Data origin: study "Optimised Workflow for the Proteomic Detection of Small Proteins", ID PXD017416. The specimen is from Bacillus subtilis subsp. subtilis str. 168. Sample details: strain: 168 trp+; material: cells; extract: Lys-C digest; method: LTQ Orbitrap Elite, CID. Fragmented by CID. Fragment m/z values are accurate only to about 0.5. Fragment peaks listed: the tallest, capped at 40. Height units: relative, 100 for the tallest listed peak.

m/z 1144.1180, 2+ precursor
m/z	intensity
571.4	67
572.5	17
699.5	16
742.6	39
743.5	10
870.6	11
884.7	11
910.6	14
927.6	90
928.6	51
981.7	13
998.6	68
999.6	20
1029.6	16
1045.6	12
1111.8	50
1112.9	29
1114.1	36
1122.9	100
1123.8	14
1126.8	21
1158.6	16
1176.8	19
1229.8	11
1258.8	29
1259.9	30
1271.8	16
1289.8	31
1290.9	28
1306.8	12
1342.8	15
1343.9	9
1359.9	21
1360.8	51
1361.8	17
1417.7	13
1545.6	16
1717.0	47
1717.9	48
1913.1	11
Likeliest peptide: AIDSAVEELTFIAGQK(carb)PVVTR
Match confidence: low
Next best: none
Fragment matches: 927.6 [y8] | 998.6 [y9] | 571.4 [y5] | 1360.8 [b13] | 1111.8 [y10] | 1717.9 [b16 M+1] | 1717.0 [b16] | 742.6 [y6] | 1289.8 [b12] | 1258.8 [y11] | 1112.9 [y10 M+1] | 1290.9 [b12 M+1] | 1359.9 [y12] | 999.6 [y9 M+1] | 1176.8 [b11] | 1361.8 [b13 M+1] | 572.5 [y5 M+1] | 1029.6 [b10] | 1158.6 [b11-18] | 1271.8 [b12-18] | 1342.8 [b13-18 or y12-17] | 910.6 [y8-17 or b9-18] | 981.7 [y9-17] | 1417.7 [b14] | 870.6 [y7] | 1913.1 [b18] | 743.5 [y6 M+1]